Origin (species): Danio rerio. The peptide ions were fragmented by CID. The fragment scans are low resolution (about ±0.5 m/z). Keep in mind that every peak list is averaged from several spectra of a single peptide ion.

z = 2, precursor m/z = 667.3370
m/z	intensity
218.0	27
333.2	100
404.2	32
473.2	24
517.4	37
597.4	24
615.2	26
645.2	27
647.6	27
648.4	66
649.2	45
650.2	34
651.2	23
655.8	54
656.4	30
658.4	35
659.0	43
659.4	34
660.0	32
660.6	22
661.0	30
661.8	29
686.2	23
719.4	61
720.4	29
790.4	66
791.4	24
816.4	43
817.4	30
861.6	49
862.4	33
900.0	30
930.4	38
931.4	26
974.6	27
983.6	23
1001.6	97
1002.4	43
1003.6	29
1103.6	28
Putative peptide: TEEIAAAMIADAK
Estimated probability: 99%
Not ruled out: -
Elemental formula: C56H96N14O21S | Matched intensity: 63% | Bonds covered: 10 of 12 | Stretches of unproven order: T1-E2, A12-K13
Explained peaks: 333.2 = y3+; 1001.6 = b10+; 648.4 = y6+; 790.4 = y8+; 719.4 = y7+; 861.6 = y9+; 1002.4 = b10+ isotope; 930.4 = b9+; 517.4 = y5+; 658.4 = p-H2O++; 862.4 = y9+ isotope; 404.2 = y4+; 817.4 = b8+; 720.4 = y7+ isotope; 1103.6 = y11+; 974.6 = y10+; 218.0 = y2+; 931.4 = b9+ isotope; 615.2 = b6+; 791.4 = y8+ isotope; 473.2 = b4+; 597.4 = b6-H2O+; 983.6 = b10-H2O+